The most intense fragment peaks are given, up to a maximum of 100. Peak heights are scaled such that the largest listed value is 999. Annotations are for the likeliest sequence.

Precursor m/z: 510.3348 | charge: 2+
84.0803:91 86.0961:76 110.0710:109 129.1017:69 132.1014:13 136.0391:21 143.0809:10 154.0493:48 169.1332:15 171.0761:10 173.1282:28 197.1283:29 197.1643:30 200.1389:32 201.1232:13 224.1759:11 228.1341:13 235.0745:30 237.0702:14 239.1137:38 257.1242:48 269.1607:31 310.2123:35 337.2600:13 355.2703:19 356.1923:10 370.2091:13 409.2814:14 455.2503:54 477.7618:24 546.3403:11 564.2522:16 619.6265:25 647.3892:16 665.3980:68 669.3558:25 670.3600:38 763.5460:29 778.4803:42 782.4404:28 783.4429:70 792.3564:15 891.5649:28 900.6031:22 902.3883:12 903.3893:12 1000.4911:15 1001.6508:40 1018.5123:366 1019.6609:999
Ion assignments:
  257.1242 y2+
  356.1923 y3+
  665.3980 y6+
  778.4803 y7+
  891.5649 y8+
  355.2703 b3+
  763.5460 b7+
  900.6031 b8+
  239.1137 y2-H2O+
  647.3892 y6-H2O+
  224.1759 b2-H2O+
  337.2600 b3-H2O+
  1019.6609 precursor+
  84.0803 imm K-NH3
  86.0961 imm L/I
  110.0710 imm H
Peptide: KLLPVLVHT [99%]
PTMs: none; Elemental formula: C49H86N12O11; Theoretical neutral mass: 1018.6539 Da; Precursor error: +1.1 ppm; Bonds covered: 6 of 8; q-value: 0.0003; Protein match: Metaxin-1 (MTX1, Q13505); Species: Homo sapiens; Stretches of unproven order: P4-L6

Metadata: Derived from Homo sapiens. Sample conditions: run type: fraction series; strain: SK-N-MC expressing HLA-A*02:01; material: cells; health: Ewing sarcoma; treatment: untreated; extract: HLA class I peptides (bb7.2 immunoprecipitation); fraction: 3. Digestion protocol: none (no protease). Acquired on Orbitrap Fusion.